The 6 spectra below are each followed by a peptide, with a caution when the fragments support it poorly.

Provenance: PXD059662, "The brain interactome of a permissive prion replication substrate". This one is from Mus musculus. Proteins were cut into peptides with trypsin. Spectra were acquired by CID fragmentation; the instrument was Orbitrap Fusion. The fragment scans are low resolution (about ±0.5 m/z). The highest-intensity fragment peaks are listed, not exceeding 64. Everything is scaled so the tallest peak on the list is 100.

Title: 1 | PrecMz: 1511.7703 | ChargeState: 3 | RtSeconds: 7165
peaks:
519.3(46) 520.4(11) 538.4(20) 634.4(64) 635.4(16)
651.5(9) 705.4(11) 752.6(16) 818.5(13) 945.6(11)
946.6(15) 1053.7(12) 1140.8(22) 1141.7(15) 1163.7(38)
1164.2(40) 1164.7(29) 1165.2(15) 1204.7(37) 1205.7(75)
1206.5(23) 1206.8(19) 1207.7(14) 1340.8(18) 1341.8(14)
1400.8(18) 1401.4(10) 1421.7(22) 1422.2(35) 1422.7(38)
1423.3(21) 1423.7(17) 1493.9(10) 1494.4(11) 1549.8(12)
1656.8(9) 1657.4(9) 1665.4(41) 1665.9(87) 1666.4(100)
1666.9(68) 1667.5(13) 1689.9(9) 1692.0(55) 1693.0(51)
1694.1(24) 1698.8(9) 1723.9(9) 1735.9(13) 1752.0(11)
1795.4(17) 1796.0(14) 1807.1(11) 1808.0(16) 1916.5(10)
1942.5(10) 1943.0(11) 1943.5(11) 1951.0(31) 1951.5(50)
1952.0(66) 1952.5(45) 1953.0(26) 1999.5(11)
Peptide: (itraq8)-VDN(deam)ALQSGNSQESVTEQDSK(itraq8)DSTYSLSSTLTLSK(itraq8)
Estimated confidence: fair
Not ruled out: (itraq8)-VDNALQSGN(deam)SQESVTEQDSK(itraq8)DSTYSLSSTLTLSK(itraq8) - speculative; (itraq8)-VDNALQSGNSQESVTEQ(deam)DSK(itraq8)DSTYSLSSTLTLSK(itraq8) - speculative
Ion assignments for the leading candidate:
- 634.4: b3
- 1692.0: y13
- 1693.0: y13 13C
- 519.3: b2
- 1665.4: y25++
- 1163.7: y16++
- 1204.7: b9
- 1421.7: b21++
- 1140.8: y8
- 538.4: y2
- 1340.8: y10
- 635.4: b3 13C
- 752.6: y4
- 1141.7: y8 13C
- 946.6: b6
- 1341.8: y10 13C
- 818.5: b5
- 1053.7: y7
- 705.4: b4
- 1807.1: y14
- 651.5: y3

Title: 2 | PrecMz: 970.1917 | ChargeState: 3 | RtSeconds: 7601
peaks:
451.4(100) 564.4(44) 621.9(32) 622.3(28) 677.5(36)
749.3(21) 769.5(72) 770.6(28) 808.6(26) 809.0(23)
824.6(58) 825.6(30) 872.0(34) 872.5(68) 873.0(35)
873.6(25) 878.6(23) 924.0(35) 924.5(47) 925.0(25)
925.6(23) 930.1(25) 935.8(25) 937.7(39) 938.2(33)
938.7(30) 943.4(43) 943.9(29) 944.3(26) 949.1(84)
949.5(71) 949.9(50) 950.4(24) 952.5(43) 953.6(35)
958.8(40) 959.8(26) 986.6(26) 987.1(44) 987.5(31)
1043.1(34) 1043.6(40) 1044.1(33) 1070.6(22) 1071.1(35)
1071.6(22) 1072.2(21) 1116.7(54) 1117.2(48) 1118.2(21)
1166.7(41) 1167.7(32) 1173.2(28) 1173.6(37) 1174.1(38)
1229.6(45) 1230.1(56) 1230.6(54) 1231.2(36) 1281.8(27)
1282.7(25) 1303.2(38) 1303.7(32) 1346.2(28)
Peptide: (itraq8)-IITHPNFN(deam)GNTLDNDIM(ox)LIK(itraq8)
Estimated confidence: fair
Not ruled out: (itraq8)-IITHPN(deam)FNGNTLDNDIM(ox)LIK(itraq8) - speculative
Ion assignments for the leading candidate:
- 451.4: y1
- 769.5: b4
- 824.6: y4
- 1230.1: b19++
- 1116.7: b17++
- 564.4: y2
- 1166.7: y7
- 937.7: y5
- 677.5: y3
- 1043.1: b16++
- 872.0: b13++
- 1167.7: y7 13C
- 621.9: b8++
- 825.6: y4 13C
- 770.6: b4 13C
- 1173.2: b18++
- 1281.8: y8
- 986.6: b15++
- 1070.6: y16++

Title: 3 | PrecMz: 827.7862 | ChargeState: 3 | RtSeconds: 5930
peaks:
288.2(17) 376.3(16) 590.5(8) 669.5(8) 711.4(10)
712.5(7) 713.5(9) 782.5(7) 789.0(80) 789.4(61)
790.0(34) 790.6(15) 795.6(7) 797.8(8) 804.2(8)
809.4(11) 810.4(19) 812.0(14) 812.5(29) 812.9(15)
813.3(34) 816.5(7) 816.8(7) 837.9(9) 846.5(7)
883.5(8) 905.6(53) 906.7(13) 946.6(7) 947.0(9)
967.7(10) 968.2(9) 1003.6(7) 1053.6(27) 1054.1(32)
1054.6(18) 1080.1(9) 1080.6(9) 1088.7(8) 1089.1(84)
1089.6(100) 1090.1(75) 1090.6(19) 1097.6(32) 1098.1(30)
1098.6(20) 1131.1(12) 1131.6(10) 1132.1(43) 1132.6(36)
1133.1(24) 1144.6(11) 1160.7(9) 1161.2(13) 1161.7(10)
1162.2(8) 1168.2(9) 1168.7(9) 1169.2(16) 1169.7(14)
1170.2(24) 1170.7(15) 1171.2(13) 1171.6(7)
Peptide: (itraq8)-ATLTVDK(itraq8)SSSATYMELR
Estimated confidence: fair
Not ruled out: (itraq8)-ATLTVDK(itraq8)SSSTAYMELR - speculative
Ion assignments for the leading candidate:
- 789.0: y11++
- 905.6: b6
- 1097.6: b15++
- 812.5: y6
- 1053.6: y16++
- 288.2: y2
- 376.3: b1
- 906.7: b6 13C
- 1144.6: y10
- 967.7: b13++
- 711.4: y5
- 590.5: b3
- 883.5: y7
- 1088.7: b15-H2O++
- 846.5: y12++
- 946.6: y14++

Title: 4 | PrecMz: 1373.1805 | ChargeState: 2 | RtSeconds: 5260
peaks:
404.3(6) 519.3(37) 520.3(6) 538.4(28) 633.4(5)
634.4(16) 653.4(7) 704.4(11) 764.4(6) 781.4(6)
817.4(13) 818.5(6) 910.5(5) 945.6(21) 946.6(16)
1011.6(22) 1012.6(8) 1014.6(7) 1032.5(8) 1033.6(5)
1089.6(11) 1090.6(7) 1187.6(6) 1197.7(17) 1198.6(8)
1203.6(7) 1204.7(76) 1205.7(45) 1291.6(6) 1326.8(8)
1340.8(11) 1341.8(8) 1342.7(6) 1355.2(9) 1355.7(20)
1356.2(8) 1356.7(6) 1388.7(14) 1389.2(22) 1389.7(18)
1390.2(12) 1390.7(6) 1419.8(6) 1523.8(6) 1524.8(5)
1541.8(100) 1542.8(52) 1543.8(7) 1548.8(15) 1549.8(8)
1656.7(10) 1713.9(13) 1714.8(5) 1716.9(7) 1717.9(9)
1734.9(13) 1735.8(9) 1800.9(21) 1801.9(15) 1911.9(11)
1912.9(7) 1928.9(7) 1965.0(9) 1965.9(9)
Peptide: (itraq8)-VDNALQSGN(deam)SQESVTEQDSK(itraq8)
Estimated confidence: firm
Not ruled out: none close
Ion assignments:
- 1541.8: y11
- 1204.7: b9
- 1542.8: y11 13C
- 1205.7: b9 13C
- 519.3: b2
- 538.4: y2
- 1011.6: y6
- 945.6: b6
- 1800.9: y14
- 1197.7: y8
- 946.6: b6 13C
- 1801.9: y14 13C
- 1548.8: b12
- 1734.9: b14
- 1713.9: y13
- 817.4: b5
- 704.4: b4
- 1911.9: y15-NH3
- 1089.6: b8
- 1656.7: y12
- 1965.0: b16
- 1735.8: b14 13C
- 1717.9: b14-NH3
- 1965.9: b16 13C
- 1198.6: y8 13C
- 1549.8: b12 13C
- 1032.5: b7
- 1326.8: y9
- 1012.6: y6 13C
- 1014.6: b7-H2O
- 653.4: y3
- 1928.9: y15
- 1716.9: b14-H2O
- 1912.9: y15-NH3 13C
- 1090.6: b8 13C
- 1187.6: b9-NH3
- 781.4: y4
- 1523.8: y11-H2O
- 1419.8: b11
- 764.4: y4-NH3
- 818.5: b5 13C
- 1291.6: b10
- 404.3: b1
- 633.4: b3
- 1714.8: y13 13C
- 1033.6: b7 13C
- 910.5: y5

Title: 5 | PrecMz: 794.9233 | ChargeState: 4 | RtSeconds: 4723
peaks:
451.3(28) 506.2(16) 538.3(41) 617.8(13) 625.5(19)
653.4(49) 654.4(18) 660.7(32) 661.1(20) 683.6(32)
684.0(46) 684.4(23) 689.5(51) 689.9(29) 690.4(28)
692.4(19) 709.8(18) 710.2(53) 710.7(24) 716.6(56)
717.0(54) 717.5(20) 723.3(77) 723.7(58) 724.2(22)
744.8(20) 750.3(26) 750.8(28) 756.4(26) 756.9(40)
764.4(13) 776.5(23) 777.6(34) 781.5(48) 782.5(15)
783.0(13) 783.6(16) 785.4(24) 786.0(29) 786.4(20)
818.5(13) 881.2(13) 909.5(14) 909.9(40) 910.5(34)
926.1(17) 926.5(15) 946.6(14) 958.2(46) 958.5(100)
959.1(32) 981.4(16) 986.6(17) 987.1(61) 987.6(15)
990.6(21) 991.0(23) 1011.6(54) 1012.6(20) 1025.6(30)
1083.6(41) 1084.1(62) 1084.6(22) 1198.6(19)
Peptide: (itraq8)-K(itraq8)VDNALQSGNSQESVTEQDSK(itraq8)
Estimated confidence: firm
Not ruled out: none close
Ion assignments:
- 1011.6: y6
- 689.5: b7++
- 653.4: y3
- 781.5: y4
- 538.3: y2
- 1083.6: b15++
- 910.5: y5
- 451.3: y1
- 990.6: b13++
- 1012.6: y6 13C
- 625.5: b6++
- 1198.6: b17++
- 654.4: y3 13C
- 926.1: b12++
- 506.2: y6++
- 782.5: y4 13C
- 818.5: b10++ or b2-H2O
- 764.4: y4-NH3

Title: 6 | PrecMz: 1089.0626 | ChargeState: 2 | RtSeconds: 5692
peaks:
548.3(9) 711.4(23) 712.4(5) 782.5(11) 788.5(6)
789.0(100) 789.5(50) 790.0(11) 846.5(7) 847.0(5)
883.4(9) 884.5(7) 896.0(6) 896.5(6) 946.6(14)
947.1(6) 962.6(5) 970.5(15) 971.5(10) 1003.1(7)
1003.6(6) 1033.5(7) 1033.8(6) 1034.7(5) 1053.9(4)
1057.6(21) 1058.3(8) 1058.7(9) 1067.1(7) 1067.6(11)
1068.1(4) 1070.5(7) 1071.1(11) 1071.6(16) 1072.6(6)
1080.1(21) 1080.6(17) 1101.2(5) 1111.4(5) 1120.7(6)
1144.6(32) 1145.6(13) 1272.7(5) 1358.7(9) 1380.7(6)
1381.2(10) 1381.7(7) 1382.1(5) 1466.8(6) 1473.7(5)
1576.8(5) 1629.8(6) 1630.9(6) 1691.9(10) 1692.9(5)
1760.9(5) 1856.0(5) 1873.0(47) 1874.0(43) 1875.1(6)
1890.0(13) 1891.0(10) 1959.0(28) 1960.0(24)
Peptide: ATLTVDK(itraq8)SSSATYMELR
Estimated confidence: firm
Not ruled out: none close
Ion assignments:
- 789.0: y11++
- 1873.0: b15-NH3
- 1874.0: b15-NH3 13C
- 1144.6: y10
- 711.4: y5
- 1080.1: precursor-H2O++
- 1057.6: y9
- 970.5: y8
- 946.6: y14++
- 1890.0: b15
- 1145.6: y10 13C
- 971.5: y8 13C
- 1691.9: y12
- 1891.0: b15 13C
- 548.3: y4
- 883.4: y7
- 1003.1: y15++
- 846.5: y12++
- 1630.9: b13 13C
- 1120.7: b8
- 1629.8: b13
- 1033.8: b7
- 1466.8: b12
- 896.0: y13++
- 1692.9: y12 13C
- 712.4: y5 13C
- 1576.8: y11
- 1760.9: b14